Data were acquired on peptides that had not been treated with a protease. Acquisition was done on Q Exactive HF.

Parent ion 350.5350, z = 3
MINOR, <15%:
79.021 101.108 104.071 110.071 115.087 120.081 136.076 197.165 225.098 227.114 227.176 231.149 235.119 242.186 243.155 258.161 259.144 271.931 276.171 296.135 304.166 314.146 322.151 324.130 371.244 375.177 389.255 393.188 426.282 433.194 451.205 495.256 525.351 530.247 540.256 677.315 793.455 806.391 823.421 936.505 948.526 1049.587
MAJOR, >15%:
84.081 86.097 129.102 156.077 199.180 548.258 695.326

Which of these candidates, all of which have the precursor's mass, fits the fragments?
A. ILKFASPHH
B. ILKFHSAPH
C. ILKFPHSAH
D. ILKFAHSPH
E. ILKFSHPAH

Candidate C.

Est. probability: 99%
Fragment assignments: [(84.081, "imm. K-NH3"), (86.097, "imm. L/I"), (101.108, "imm. K"), (110.071, "imm. H"), (120.081, "imm. F"), (156.077, "y1"), (199.180, "a2"), (225.098, "internal HS"), (227.114, "y2"), (227.176, "b2"), (235.119, "internal PH"), (242.186, "internal LK"), (276.171, "internal KF"), (296.135, "y3-H2O"), (314.146, "y3"), (322.151, "internal PHS"), (389.255, "internal LKF"), (393.188, "internal PHSA"), (433.194, "y4-H2O"), (451.205, "y4"), (530.247, "y5-H2O"), (548.258, "y5"), (677.315, "y6-H2O"), (695.326, "y6"), (806.391, "y7-NH3"), (823.421, "y7"), (936.505, "y8"), (1049.587, "prec")]